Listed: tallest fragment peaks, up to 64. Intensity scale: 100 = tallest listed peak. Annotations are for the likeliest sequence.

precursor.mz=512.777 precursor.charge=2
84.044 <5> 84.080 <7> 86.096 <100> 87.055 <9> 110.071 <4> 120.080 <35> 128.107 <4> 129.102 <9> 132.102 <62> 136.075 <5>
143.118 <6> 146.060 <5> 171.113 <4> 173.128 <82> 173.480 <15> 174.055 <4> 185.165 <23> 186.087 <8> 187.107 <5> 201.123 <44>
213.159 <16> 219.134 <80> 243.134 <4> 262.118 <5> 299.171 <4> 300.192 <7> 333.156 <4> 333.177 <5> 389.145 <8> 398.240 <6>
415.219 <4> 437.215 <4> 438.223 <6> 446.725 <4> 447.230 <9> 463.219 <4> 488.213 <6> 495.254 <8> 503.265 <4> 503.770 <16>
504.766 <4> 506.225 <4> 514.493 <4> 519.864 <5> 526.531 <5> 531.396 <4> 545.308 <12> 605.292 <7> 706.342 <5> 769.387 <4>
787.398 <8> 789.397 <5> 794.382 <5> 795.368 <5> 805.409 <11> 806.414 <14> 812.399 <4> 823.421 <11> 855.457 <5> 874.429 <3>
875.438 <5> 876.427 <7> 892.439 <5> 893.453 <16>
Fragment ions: 132.102 -> y1 +L; 219.134 -> y2 +S; 333.177 -> y3 +N; 812.399 -> y7; 213.159 -> b2 +VL; 398.240 -> b4 +AN; 545.308 -> b5 +F; 806.414 -> b7 +FN; 893.453 -> b8 +S; 201.123 -> y2-H2O; 463.219 -> y4-NH3; 794.382 -> y7-H2O; 795.368 -> y7-NH3; 789.397 -> b7-NH3; 875.438 -> b8-H2O; 876.427 -> b8-NH3; 185.165 -> a2; 503.770 -> precursor-H2O++; 186.087 -> int(AN); 262.118 -> int(NF); 299.171 -> int(LAN); 333.156 -> int(ANF); 86.096 -> imm(L/I); 87.055 -> imm(N); 120.080 -> imm(F)
First choice: VLANFFNSL, 0.99
Mods: none
Chemical formula: C49H73N11O13
Backbone bonds with an ion: 6 of 8
From protein: Cytoplasmic dynein 1 light intermediate chain 1 (DYNC1LI1, Q9Y6G9)
Location: 443-451

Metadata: Derived from Homo sapiens. Experimental condition: run type: fraction series; strain: SK-N-MC expressing HLA-A*02:01; material: cells; health: Ewing sarcoma; treatment: interferon gamma; dose: 100 IU/mL; time: 24 h; extract: HLA class I peptides (bb7.2 immunoprecipitation); fraction: 9. Undigested sample; no protease applied. Mass spectrometer Orbitrap Fusion, fragmentation HCD.